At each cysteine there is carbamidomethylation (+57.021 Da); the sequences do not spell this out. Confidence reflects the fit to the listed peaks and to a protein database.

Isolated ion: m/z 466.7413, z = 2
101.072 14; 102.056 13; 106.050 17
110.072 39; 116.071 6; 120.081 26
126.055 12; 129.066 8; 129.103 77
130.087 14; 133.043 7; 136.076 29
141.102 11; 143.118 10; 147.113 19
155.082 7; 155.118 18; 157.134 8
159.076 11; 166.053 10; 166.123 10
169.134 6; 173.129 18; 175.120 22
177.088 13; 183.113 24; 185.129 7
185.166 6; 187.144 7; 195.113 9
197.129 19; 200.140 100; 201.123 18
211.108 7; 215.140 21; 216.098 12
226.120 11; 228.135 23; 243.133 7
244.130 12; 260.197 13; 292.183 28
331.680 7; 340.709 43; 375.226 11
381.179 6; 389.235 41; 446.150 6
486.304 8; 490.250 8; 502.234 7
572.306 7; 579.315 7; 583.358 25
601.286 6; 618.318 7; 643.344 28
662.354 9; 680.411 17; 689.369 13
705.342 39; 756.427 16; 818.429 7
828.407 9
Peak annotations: 260.197: y2 +KL | 375.226: y3 +D | 490.250: y4 +D | 618.318: y5 +Q | 705.342: y6 +S | 818.429: y7 +L | 228.135: b2 +NL | 601.286: y5-NH3 | 211.108: b2-NH3 | 200.140: a2 | 446.150: SQDD internal | 101.072: Q immonium
Interpretation: NLSQDDKL 95%
Chemical formula: C38H65N11O16 | Monoisotopic mass: 931.4611 Da | Bonds covered: 6 of 7 | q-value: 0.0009 | Order not shown by the fragments: K7-L8

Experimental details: Proteolysis: trypsin. Spectra were recorded on Q Exactive using HCD fragmentation.